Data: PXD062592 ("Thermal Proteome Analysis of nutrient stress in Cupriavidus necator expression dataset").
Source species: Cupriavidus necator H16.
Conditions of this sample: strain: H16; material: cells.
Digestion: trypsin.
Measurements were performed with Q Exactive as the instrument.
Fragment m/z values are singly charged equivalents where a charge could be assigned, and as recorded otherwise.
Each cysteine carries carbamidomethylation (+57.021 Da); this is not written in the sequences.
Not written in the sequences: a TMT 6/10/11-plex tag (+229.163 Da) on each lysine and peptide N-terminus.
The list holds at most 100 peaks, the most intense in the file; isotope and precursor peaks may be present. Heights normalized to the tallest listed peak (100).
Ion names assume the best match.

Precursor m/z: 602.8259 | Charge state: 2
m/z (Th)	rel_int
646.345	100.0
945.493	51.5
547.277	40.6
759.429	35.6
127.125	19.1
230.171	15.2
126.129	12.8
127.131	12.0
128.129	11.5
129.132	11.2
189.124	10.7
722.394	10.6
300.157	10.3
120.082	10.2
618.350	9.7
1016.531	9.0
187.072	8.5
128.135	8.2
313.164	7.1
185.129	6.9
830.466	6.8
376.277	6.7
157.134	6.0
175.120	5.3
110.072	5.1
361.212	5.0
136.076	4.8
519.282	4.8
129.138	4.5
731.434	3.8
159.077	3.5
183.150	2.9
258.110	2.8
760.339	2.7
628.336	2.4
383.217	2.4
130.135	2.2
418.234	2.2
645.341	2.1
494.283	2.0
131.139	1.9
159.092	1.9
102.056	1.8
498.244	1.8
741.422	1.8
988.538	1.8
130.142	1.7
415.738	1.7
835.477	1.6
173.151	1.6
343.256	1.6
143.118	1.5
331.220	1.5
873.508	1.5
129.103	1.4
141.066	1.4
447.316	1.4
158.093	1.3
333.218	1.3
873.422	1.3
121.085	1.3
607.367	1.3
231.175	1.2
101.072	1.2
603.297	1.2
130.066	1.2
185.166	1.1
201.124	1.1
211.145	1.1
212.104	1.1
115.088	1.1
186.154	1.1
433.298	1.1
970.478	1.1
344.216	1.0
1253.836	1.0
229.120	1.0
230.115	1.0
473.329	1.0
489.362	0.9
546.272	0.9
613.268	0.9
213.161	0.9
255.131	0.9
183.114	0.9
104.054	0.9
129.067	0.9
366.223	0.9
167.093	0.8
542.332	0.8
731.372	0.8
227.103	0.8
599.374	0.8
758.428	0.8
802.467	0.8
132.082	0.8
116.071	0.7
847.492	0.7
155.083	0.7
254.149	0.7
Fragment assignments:
ion	m/z
imm(E)	102.056
imm(M)	104.054
reporter ion	126.129
reporter ion	127.125
reporter ion	127.131
reporter ion	128.129
reporter ion	128.135
reporter ion	129.132
reporter ion	129.138
reporter ion	130.135
reporter ion	130.142
reporter ion	131.139
int IA-CO	157.134
int GE-CO	159.077
int IA	185.129
int VI-CO	185.166
int GE	187.072
y2	189.124
int EV-CO	201.124
int VI	213.161
int EV	229.120
tag ion	230.171
tag ion iso1	231.175
int ADA	258.110
int IAD	300.157
a1	333.218
b1	361.212
b2	418.234
a3	519.282
b3	547.277
a4	618.350
b4-H2O	628.336
b4	646.345
a5	731.434
b5-H2O	741.422
b5	759.429
a6	802.467
b6	830.466
b7	945.493
a8	988.538
b8	1016.531
Potential peptides:
- MGEVIADALG (0.99)
Elemental formula: C49[13C]4H90N11[15N]O17S | Explained intensity: 79% | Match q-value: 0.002 | Species: Cupriavidus necator